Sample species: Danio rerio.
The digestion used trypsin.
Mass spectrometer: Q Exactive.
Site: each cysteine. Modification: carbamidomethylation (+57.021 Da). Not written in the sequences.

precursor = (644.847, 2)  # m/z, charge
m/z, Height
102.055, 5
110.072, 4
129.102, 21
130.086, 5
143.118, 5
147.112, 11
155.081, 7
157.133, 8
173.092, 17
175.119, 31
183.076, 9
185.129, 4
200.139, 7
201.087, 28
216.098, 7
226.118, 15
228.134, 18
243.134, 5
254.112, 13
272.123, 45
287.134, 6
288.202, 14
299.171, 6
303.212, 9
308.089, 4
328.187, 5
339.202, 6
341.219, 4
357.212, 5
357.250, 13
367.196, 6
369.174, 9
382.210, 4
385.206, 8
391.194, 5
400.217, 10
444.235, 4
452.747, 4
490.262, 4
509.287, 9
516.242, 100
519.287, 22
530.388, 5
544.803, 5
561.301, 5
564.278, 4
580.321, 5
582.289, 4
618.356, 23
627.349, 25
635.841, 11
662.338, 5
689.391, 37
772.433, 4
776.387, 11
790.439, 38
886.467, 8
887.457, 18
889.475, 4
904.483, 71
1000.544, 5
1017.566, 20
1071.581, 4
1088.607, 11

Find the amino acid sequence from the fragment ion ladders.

The precursor sits at m/z 644.847 with charge 2+, so the neutral mass is 1287.679 Da.

From the C-terminus, the y series, with water plus one proton (19.018) as its origin:
y1 147.112: +128.094 = K
y2 303.212: +156.100 = R
y4 519.287: +216.075 = a gap that may be D + T, or E + S (this step gives no order)
y5 618.356: +99.069 = V
y6 689.391: +71.035 = A
y7 790.439: +101.048 = T
y8 904.483: +114.044 = N
y9 1017.566: +113.083 = L/I
y10 1088.607: +71.041 = A
Subtract the last y ion from the whole peptide (MH+): 200.08 = a gap that may be A + E (this step gives no order)

b ions in order from the N-terminus, measured from a proton (1.007):
b2 201.087: +200.080 = a gap that may be A + E (this step gives no order)
b3 272.123: +71.036 = A
b4 385.206: +113.083 = L/I

Partial sequence: [200.080 Da]ALNTAV[216.075 Da]RK. L stands for leucine or isoleucine, which have the same mass.

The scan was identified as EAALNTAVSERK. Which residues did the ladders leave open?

EA accounts for the 200.080 gap (calc. 200.080).
SE accounts for the 216.075 gap (calc. 216.075).
The whole peptide comes to 1287.678 Da, against 1287.679 measured.

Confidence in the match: 0.99
Annotation:
| m/z | ion |
|---|---|
| 102.055 | a1 |
| 129.102 | y1-H2O |
| 130.086 | y1-NH3 |
| 147.112 | y1 |
| 157.133 | int(AL-CO) |
| 173.092 | a2 |
| 183.076 | b2-H2O |
| 185.129 | int(AL) |
| 200.139 | int(LN-CO) |
| 201.087 | b2 |
| 216.098 | int(NT) |
| 228.134 | int(LN) |
| 254.112 | b3-H2O |
| 272.123 | b3 |
| 287.134 | int(NTA) |
| 299.171 | int(ALN) |
| 303.212 | y2 |
| 357.212 | a4 |
| 367.196 | b4-H2O |
| 385.206 | b4 |
| 400.217 | int(ALNT) |
| 444.235 | y8-NH3++ |
| 452.747 | y8++ |
| 509.287 | y9++ |
| 519.287 | y4 |
| 544.803 | y10++ |
| 580.321 | y11++ |
| 582.289 | b6-H2O |
| 618.356 | y5 |
| 635.841 | p-H2O++ |
| 689.391 | y6 |
| 772.433 | y7-H2O |
| 790.439 | y7 |
| 886.467 | y8-H2O |
| 887.457 | y8-NH3 |
| 904.483 | y8 |
| 1000.544 | y9-NH3 |
| 1017.566 | y9 |
| 1071.581 | y10-NH3 |
| 1088.607 | y10 |